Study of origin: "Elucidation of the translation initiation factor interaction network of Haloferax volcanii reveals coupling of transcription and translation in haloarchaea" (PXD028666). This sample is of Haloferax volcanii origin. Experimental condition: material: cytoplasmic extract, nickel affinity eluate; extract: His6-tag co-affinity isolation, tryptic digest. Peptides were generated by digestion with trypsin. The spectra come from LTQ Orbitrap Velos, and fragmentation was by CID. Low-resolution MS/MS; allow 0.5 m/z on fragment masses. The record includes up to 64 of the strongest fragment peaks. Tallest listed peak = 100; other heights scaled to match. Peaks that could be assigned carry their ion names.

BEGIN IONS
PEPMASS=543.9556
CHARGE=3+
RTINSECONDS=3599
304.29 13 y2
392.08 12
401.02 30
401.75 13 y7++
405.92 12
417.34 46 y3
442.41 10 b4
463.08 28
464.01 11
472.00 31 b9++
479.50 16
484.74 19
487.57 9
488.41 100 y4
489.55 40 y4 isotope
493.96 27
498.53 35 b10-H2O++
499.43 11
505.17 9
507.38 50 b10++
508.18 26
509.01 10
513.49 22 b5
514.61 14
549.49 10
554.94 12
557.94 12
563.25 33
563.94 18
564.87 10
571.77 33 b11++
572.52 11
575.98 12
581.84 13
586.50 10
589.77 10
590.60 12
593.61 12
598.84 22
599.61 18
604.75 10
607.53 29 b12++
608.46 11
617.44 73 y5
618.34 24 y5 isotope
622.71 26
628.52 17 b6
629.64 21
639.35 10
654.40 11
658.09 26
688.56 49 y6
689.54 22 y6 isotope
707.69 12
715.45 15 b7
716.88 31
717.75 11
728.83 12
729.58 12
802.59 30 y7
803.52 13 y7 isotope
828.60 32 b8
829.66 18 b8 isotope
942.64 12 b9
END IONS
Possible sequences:
1) ATIRADSLNAEALER - 99%
Theoretical neutral mass: 1628.8482 Da
Precursor error: -2.0 ppm
Matched intensity: 53%
Bond coverage: 10 of 14
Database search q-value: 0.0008
Protein's organism: Haloferax volcanii
Observed mass: 1628.845 Da
Residues the ladder does not order: A1-R4, E14-R15